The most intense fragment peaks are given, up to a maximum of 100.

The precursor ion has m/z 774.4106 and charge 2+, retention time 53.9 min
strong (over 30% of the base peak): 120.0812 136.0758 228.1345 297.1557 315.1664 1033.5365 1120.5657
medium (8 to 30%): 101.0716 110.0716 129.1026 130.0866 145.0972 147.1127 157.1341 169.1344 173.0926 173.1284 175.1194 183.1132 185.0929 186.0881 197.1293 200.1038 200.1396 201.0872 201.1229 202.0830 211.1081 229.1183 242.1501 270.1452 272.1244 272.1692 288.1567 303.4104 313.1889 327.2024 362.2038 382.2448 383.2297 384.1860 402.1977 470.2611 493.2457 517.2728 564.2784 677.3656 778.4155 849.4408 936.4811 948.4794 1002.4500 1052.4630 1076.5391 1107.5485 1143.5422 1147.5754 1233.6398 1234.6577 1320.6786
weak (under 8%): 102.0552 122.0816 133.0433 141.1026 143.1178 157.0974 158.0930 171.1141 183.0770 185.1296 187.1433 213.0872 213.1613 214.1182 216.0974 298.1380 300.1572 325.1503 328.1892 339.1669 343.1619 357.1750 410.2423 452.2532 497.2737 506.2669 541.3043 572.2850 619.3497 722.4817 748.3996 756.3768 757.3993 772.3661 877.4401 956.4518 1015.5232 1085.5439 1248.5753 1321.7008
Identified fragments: 147.1127: y1 +K | 362.2038: y3 +SQ | 493.2457: y4 +M | 564.2784: y5 +A | 677.3656: y6 +L | 778.4155: y7 +T | 936.4811: y9 +SA | 1033.5365: y10 +P | 517.2728: y10^2+ | 1120.5657: y11 +S | 1233.6398: y12 +L | 1320.6786: y13 +S | 228.1345: b2 +LN | 315.1664: b3 +S | 129.1026: y1-H2O | 130.0866: y1-NH3 | 1015.5232: y10-H2O | 211.1081: b2-NH3 | 297.1557: b3-H2O | 298.1380: b3-NH3 | 410.2423: b4-H2O | 497.2737: b5-H2O | 200.1396: a2 | 270.1452: SLS-H2O internal | 272.1244: SPS internal | 288.1567: SLS internal | 343.1619: SPSA internal | 357.1750: PSAT internal | 402.1977: NSLS internal | 470.2611: PSATL internal | 101.0716: imm. Q
Proposed peptide: LNSLSPSATLAMSQK
Match confidence: very strong, 99%
Could also be: -
Modifications: none
Elemental formula: C65H114N18O23S
Precursor error: +2.7 ppm
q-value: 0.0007
Neutral mass: 1546.807 Da

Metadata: Proteins were subjected to digestion with trypsin. These are HCD spectra.